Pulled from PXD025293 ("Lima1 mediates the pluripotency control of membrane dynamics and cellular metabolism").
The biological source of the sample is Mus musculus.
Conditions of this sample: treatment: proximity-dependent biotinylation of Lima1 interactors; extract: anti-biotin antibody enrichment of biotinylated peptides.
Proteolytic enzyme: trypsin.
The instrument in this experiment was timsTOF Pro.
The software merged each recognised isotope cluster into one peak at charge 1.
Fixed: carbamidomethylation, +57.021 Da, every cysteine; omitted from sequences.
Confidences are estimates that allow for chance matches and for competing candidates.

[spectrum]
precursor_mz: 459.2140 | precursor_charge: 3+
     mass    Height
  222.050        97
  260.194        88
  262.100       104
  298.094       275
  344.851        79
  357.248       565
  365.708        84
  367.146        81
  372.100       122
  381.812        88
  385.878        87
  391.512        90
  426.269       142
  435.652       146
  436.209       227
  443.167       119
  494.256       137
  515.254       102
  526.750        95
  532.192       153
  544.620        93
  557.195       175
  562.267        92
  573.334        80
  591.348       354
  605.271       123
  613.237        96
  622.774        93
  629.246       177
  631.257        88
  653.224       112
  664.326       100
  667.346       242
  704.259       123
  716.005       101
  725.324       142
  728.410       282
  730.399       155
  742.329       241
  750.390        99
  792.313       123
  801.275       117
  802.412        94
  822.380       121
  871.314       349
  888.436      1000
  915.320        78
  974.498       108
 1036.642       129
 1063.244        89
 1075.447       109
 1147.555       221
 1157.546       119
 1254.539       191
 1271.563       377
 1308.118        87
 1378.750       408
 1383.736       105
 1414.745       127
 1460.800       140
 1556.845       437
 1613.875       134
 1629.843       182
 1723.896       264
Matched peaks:
  260.194 y2 +LK
  357.248 y3 +P
  591.348 y5 +FS
  728.410 y6 +H
  888.436 y7 +C
  494.256 y8++ +V
  426.269 y4-H2O
  573.334 y5-H2O
  436.209 y7-NH3++
  622.774 y10-NH3++
  372.100 b3-NH3
  915.320 b7-NH3
  532.192 int. CHFS
  557.195 int. CVCH
Candidate: NNCVCHFSPLK - 0.99
Mods: only the fixed ones
Elemental formula: C58H90N18O17S2
Calculated mass: 1374.6173 Da
Precursor mass error: +2.1 ppm
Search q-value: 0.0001
Species: Mus musculus
Peptide ends: one end was not made by the enzyme
Residues whose order the peaks leave open: N1-C3, F7-S8, L10-K11